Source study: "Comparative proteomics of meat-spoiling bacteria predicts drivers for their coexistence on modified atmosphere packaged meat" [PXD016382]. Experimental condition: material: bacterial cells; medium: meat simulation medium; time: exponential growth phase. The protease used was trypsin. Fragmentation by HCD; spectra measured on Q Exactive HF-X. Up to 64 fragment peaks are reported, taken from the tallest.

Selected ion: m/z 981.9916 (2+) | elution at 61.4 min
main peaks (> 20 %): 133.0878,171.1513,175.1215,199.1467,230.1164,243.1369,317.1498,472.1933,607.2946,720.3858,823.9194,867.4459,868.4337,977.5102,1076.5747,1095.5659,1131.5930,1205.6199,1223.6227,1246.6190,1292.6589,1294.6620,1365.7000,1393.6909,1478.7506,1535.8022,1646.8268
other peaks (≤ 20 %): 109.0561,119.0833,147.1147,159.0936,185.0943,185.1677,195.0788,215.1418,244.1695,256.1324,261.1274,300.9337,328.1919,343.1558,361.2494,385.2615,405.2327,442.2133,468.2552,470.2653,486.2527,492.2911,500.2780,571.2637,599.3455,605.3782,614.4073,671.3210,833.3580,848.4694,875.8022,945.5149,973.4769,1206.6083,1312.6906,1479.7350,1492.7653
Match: TQSPAWSEVEQDIMTLK (very high, 99%)
Modified residues: none | Molecular formula: C85H135N21O30S | Calculated mass: 1961.9404 Da | Backbone bonds with an ion: 12 of 16 | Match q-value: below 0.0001 | Neutral mass: 1961.969 Da | Order taken from the database: T1-Q2, P4-A5, Q11-D12, T15-L16
What each peak is: 147.1147: y1 | 159.0936: W immonium | 230.1164: b2 | 256.1324: int SPA | 317.1498: b3 | 361.2494: y3 | 442.2133: int SPAW | 492.2911: y4 | 605.3782: y5 | 671.3210: b6 | 823.9194: y14^2 | 848.4694: y7 | 867.4459: y15^2 | 973.4769: parent-NH3^2 | 977.5102: y8 | 1076.5747: y9 | 1205.6199: y10 | 1292.6589: y11 | 1478.7506: y12 | 1646.8268: y14
Another precursor seems to contribute: VVETGIAAQDLFLSDMVR (2+), giving 175.1215: y1 | 199.1467: b2 | 328.1919: b3 | 405.2327: y3 | 599.3455: b6 | 607.2946: y5 | 1095.5659: y9 | 1223.6227: y10 | 1294.6620: y11 | 1365.7000: y12 | 1535.8022: y14